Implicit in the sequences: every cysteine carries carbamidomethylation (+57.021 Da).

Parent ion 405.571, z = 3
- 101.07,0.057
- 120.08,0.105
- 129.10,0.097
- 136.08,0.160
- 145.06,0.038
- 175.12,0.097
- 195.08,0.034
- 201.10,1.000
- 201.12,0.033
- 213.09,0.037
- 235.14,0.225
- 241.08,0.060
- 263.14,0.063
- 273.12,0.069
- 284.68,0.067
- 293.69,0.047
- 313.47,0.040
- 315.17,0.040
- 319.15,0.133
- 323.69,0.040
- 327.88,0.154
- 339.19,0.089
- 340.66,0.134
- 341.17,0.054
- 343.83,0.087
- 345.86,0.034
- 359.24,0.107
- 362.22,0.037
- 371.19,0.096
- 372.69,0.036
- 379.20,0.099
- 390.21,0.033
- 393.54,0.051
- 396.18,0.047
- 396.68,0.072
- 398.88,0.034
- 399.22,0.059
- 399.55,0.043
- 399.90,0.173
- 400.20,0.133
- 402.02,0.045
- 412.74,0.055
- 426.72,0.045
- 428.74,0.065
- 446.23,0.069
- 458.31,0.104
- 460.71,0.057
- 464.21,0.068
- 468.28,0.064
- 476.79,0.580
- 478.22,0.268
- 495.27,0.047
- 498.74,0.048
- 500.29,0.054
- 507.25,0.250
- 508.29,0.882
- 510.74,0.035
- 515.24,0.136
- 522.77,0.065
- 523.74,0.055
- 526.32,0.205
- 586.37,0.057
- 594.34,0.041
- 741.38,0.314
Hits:
* YVKTHQVIAR [0.99]
Chemical formula: C55H91N17O14
Calculated monoisotopic mass: 1213.6931 Da
Identified fragments: 101.07 Imm-Q, 136.08 Imm-Y, 175.12 y1, 235.14 a2, 263.14 b2, 293.69 y5²⁺, 315.17 b5²⁺, 359.24 y3, 362.22 y6²⁺, 379.20 b6²⁺, 399.90 precursor-NH3³⁺, 412.74 y7²⁺, 428.74 b7²⁺, 458.31 y4, 468.28 y8-NH3²⁺, 476.79 y8²⁺, 495.27 internal KTHQ, 526.32 y9²⁺, 586.37 y5

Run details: Experimental condition: run type: standard. Frag. method: HCD. The sample consists of synthetic peptides.